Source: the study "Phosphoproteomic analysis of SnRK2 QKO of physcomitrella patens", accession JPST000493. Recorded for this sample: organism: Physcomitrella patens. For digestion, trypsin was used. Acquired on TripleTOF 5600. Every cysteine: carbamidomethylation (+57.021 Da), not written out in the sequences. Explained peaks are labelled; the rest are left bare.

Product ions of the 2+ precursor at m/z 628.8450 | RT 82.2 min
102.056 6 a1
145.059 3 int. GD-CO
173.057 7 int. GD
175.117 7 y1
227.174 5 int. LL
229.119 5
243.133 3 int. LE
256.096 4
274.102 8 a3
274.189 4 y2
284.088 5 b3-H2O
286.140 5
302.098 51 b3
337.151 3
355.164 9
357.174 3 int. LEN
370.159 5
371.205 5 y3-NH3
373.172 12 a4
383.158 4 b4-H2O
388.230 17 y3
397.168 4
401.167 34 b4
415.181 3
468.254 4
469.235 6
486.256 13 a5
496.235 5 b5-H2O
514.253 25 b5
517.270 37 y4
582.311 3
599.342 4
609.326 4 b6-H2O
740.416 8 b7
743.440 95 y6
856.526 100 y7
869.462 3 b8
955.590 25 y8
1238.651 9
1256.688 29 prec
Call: EGDVLLLENVR - secure, 99%
Modifications: none | Calculated mass: 1255.6772 Da | Precursor mass error: -1.4 ppm | Share of listed intensity explained: 89% | Bond coverage: 7 of 10 | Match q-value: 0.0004 | Neutral mass: 1255.675 Da | Order taken from the database: E1-D3